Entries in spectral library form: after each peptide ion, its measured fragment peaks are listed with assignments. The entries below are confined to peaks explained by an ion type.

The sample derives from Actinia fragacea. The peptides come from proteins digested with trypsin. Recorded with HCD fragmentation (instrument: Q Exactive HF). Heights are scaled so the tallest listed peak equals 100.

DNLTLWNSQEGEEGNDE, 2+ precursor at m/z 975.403
101.072; 9% imm Q
102.056; 10% imm E
148.061; 13% y1
159.092; 16% imm W
187.072; 12% internal EG
202.083; 14% a2
216.098; 10% internal SQ
228.135; 10% internal NL
230.078; 100% b2
245.077; 13% y2-18
263.088; 49% y2
287.099; 26% internal GND
298.104; 9% internal EGE-18
315.166; 9% a3
316.115; 9% internal EGE
343.162; 33% b3
416.142; 16% y4-18
426.199; 92% b4-18
434.153; 15% y4
444.210; 38% b4
539.283; 54% b5-18
540.269; 11% b5-17
557.294; 20% b5
563.195; 19% y5
726.345; 12% b6-17
731.245; 13% y7-18
732.234; 11% y7-17
743.371; 17% b6
749.258; 15% y7
878.297; 15% y8
1093.384; 9% y10
Reliability: secure, 99%

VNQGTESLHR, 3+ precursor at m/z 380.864
101.071; 23% imm Q
102.056; 33% imm E
110.072; 53% imm H
112.087; 9% imm R-17
131.082; 10% internal GT-28
141.066; 14% internal GT-18
156.593; 7% y2^2+
158.093; 9% y1-17
159.077; 10% internal GT
175.119; 83% y1
186.124; 12% a2
197.092; 21% b2-17
214.119; 19% b2
231.098; 7% internal TE
243.109; 18% internal NQ
256.651; 10% y4^2+
295.152; 10% y2-17
312.180; 60% y2
321.173; 8% y5^2+
371.695; 11% y6^2+
391.202; 7% y7-18^2+
400.208; 13% y7^2+
425.262; 35% y3
455.231; 37% y8-18^2+
512.294; 100% y4
623.326; 20% y5-18
641.337; 62% y5
742.384; 28% y6
781.396; 10% y7-18
799.405; 75% y7
Reliability: secure, 99%